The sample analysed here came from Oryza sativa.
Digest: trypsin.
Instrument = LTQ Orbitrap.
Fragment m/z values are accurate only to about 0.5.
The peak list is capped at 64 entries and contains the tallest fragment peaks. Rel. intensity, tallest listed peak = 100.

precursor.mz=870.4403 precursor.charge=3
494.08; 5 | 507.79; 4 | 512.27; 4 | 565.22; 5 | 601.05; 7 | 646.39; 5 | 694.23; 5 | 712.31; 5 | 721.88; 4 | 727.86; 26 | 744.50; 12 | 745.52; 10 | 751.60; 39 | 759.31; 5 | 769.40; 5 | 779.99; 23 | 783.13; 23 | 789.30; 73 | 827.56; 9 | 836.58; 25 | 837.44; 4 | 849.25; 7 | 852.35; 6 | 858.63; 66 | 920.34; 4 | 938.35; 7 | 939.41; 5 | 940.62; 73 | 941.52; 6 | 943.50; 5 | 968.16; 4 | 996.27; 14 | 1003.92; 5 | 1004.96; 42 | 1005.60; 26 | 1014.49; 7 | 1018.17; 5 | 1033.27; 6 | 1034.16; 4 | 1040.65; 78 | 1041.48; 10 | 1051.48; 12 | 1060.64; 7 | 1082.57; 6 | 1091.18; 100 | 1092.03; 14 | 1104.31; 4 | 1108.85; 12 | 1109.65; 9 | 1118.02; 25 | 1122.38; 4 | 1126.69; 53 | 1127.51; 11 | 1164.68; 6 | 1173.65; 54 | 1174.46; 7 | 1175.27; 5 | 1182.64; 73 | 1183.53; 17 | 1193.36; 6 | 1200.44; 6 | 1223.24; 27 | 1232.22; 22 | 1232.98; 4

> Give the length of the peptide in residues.
The peptide has 25 residues.

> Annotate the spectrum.
y5 (646.39), y6 (759.31), y8 (943.50), y9 (1014.49), y14^2 (744.50), y15^2 (779.99), y16^2 (836.58), y18^2 (940.62), y19^2 (1004.96), y20^2 (1040.65), y21^2 (1091.18), y21^3 (727.86), y22^2 (1126.69), y22^3 (751.60), b9 (938.35), b10 (1051.48), b21^2 (1060.64), b23^2 (1182.64), b24^2 (1232.22), b5-H2O (512.27), b7-H2O (712.31), b9-H2O (920.34), b23-H2O^2 (1173.65), b24-H2O^2 (1223.24), y23^3 or b16-H2O^2 (789.30), y24^3 or y16-H2O^2 (827.56), b9 isotope (939.41)

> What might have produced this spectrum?
* EDIATAEHAIAASEGEAALLRDEVK | firm, 99%

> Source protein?
Os05g0548100 protein (Os05g0548100, A0A0P0WQH2), residues 88 to 112 (not unique: other genes encoding it, 1).

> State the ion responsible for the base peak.
m/z 1091.18 is labelled y21^2, which refers to the last 21 residues (TAEHAIAASEGEAALLRDEVK), charge 2+.